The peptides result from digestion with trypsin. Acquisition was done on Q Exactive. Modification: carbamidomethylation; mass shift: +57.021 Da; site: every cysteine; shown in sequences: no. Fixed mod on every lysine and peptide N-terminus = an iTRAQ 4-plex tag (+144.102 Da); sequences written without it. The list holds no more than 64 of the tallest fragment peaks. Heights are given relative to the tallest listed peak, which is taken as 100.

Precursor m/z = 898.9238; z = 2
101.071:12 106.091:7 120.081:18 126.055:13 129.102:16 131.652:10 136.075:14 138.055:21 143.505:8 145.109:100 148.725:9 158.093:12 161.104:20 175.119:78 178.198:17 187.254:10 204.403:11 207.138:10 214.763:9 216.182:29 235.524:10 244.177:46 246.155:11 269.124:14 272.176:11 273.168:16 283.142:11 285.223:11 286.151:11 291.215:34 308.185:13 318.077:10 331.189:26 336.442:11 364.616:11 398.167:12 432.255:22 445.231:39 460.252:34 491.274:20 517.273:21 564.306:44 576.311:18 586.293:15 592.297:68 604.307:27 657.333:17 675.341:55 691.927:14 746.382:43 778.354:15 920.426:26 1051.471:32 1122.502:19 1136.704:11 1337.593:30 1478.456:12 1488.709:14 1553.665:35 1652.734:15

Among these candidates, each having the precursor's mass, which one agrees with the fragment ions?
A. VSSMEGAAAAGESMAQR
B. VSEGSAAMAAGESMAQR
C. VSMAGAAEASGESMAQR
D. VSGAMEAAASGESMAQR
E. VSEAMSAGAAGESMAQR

B - VSEGSAAMAAGESMAQR. Tally of matched b and y ions: 6 for A, 13 for B, 5 for C, 5 for D and 8 for E.

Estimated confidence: 0.99
Peak labels:
mz,ion
175.119,y1
778.354,y7
920.426,y9
1051.471,y10
1122.502,y11
1337.593,y14
1553.665,y16
244.177,b1
460.252,b3
517.273,b4
604.307,b5
675.341,b6
746.382,b7
158.093,y1-NH3
286.151,y2-NH3
586.293,b5-H2O
657.333,b6-H2O
216.182,a1
432.255,a3
576.311,a5
101.071,imm Q
145.109,cleaved tag